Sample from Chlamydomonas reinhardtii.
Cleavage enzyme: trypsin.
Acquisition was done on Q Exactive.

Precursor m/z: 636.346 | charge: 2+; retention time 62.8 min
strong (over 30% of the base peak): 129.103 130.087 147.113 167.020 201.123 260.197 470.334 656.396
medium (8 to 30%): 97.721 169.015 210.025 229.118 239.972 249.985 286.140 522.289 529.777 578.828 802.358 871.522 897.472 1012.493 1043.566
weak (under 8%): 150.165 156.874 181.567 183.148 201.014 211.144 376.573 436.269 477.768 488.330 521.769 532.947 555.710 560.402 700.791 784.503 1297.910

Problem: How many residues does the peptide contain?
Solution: Number of residues: 12.

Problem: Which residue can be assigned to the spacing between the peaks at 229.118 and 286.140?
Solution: The gap comes to 57.022. The residue that fits is glycine (G), residue mass 57.021.

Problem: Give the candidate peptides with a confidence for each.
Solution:
1. DLGDSKGEPLLK (99%)

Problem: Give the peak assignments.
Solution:
a2 201.123
y1 147.113
y1-H2O 129.103
y2 260.197
y4 470.334
y1-NH3 130.087
y6 656.396
b2 229.118
b8 802.358
y10 1043.566
y10^2 522.289
b10 1012.493
y8 871.522
y11^2 578.828
b3 286.140
y7 784.503
PL internal 211.144
y8^2 436.269
PL-CO internal 183.148